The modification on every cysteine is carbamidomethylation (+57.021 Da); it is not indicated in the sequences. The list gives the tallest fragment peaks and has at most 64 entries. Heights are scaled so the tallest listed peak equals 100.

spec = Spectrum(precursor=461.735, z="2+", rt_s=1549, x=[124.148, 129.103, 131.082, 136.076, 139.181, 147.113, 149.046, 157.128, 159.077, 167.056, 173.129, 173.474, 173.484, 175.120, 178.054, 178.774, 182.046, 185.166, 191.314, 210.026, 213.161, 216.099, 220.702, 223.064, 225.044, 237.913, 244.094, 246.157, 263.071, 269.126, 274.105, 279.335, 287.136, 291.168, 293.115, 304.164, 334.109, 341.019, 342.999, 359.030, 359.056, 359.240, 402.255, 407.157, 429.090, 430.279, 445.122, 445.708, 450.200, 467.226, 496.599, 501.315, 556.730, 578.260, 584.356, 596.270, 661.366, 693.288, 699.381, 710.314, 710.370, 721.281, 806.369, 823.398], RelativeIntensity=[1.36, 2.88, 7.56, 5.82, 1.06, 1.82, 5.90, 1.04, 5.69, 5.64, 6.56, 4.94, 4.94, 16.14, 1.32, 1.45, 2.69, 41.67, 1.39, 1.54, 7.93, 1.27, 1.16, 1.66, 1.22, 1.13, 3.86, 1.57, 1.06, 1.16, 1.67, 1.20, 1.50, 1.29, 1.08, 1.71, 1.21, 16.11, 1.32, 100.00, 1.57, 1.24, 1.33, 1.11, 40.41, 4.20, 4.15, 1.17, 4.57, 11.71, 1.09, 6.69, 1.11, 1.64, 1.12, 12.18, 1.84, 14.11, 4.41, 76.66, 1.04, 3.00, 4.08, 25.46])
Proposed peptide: VLNEYER (confidence 99%)
Modifications: none
Chemical formula: C40H63N11O14
Backbone bonds with an ion: 6 of 6
Protein: SPFH domain/Band 7 family protein (DVU_3355, Q725R9)
Organism: Nitratidesulfovibrio vulgaris
Order not shown by the fragments: none
Marked peaks:
- 710.314: y5
- 185.166: a2
- 823.398: y6
- 175.120: y1
- 693.288: y5-NH3
- 596.270: y4
- 467.226: y3
- 213.161: b2
- 136.076: immonium Y
- 450.200: y3-NH3
- 806.369: y6-NH3
- 244.094: int NE
- 304.164: y2
- 578.260: y4-H2O
- 287.136: y2-NH3
- 216.099: int NE-CO
- 407.157: int NEY
- 293.115: int EY

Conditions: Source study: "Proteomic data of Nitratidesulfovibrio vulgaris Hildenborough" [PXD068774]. Sample species: Nitratidesulfovibrio vulgaris str. Hildenborough. The sample: strain: Hildenborough DSM 644; material: whole cell pellet; treatment: no sulfamethoxazole; dose: 0 µM; medium: hydrogen, acetate, sulfate; time: day 31, late stationary phase; extract: tryptic digest of crude extract. Protease used: trypsin. Recorded with HCD fragmentation (instrument: Orbitrap Fusion).